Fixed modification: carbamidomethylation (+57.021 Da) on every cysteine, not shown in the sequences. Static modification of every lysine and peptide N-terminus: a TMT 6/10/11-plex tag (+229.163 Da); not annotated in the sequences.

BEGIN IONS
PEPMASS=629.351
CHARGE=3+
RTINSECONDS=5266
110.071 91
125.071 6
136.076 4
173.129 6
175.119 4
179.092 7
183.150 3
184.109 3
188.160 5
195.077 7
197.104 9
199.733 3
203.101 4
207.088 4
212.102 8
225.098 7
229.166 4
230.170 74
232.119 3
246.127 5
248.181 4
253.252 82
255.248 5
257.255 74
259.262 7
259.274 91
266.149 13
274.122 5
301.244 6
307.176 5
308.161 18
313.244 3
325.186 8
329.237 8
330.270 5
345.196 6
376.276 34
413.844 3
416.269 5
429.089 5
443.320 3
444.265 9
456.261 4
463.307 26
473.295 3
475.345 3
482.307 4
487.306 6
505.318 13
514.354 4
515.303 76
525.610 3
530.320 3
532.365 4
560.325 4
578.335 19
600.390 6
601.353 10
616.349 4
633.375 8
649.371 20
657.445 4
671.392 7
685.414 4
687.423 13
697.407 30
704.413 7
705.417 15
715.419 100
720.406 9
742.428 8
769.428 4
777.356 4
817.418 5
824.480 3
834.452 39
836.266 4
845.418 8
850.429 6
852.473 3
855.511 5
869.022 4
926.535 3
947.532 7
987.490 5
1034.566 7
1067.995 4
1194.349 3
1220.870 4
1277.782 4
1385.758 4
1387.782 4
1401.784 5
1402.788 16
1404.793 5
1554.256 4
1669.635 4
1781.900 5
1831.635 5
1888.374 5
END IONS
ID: DVALSHSINAADSK
P(correct): 0.99
Competing matches: none
Chemical formula: C75[13C]8H138N20[15N]2O27 | Calculated mass: 1885.0311 Da | Matched intensity: 49% | Cleavages seen: 12 of 13 | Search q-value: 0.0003 | Protein: Very long-chain fatty acid transport protein (MGAL_10B004776, A0A8B6EA75) | Species: Mytilus galloprovincialis | Precursor neutral mass: 1885.031 Da
Fragment matches:
| m/z | ion |
|---|---|
| 715.419 | b5 |
| 110.071 | immonium H |
| 515.303 | b3 |
| 230.170 | whole tag |
| 834.452 | y6 |
| 376.276 | y1 |
| 697.407 | b5-H2O |
| 463.307 | y2 |
| 649.371 | y4 |
| 578.335 | y3 |
| 687.423 | a5 |
| 197.104 | internal SH-CO |
| 444.265 | b2 |
| 720.406 | y5 |
| 325.186 | y4^2 |
| 947.532 | y7 |
| 1034.566 | y8 |
| 225.098 | internal SH |
| 345.196 | b1 |
| 487.306 | a3 |
| 416.269 | a2 |
| 817.418 | y6-NH3 |
| 207.088 | internal SH-H2O |
| 560.325 | y3-H2O |
| 852.473 | b6 |
| 824.480 | a6 |

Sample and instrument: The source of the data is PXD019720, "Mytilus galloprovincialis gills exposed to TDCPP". The analysed material came from Mytilus galloprovincialis. The sample: run type: fraction series; material: gills; mixed conditions: control, solvent control (acetone) and TDCPP 10 µg/L at 7 and 28 days; extract: high pH reversed-phase peptide fraction; fraction: fraction 4. Digestion protease: trypsin. Instrument used: LTQ Orbitrap Elite.